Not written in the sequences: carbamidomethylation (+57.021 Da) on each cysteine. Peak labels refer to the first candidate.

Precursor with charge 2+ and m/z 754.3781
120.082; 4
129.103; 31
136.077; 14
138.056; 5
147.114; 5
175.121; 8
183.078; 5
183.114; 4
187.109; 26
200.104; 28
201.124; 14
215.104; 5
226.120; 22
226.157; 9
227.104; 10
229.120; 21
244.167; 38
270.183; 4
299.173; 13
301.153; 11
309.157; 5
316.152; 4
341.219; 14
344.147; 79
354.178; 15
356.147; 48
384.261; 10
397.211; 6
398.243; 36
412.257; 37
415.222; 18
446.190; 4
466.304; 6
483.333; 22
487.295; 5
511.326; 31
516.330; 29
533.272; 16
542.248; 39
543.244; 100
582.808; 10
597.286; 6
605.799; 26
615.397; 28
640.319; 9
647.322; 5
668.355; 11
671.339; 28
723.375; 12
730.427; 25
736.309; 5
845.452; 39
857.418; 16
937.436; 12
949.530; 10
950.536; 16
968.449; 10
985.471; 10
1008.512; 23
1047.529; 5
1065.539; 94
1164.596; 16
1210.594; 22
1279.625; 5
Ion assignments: 147.114 (y1+), 516.330 (y5+), 615.397 (y6+), 730.427 (y7+), 845.452 (y8+), 1008.512 (y9+), 1065.539 (y10+), 533.272 (y10++), 1164.596 (y11+), 582.808 (y11++), 1279.625 (y12+), 640.319 (y12++), 229.120 (b2+), 344.147 (b3+), 129.103 (y1-H2O+), 1047.529 (y10-H2O+), 201.124 (a2+), 316.152 (a3+), 136.077 (Imm-Y)
Best hit: LDDVGYDDVGGVRK - almost certain
Formula: C64H102N18O24; Mass error: +6.8 ppm; Share of listed intensity explained: 37%; Bond coverage: 9 of 13; Stretches of unproven order: L1-D2, G10-R13

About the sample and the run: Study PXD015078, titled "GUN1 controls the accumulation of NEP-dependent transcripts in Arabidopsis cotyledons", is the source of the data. organism=Arabidopsis thaliana. The proteins were cleaved with trypsin. Instrument of acquisition: Q Exactive.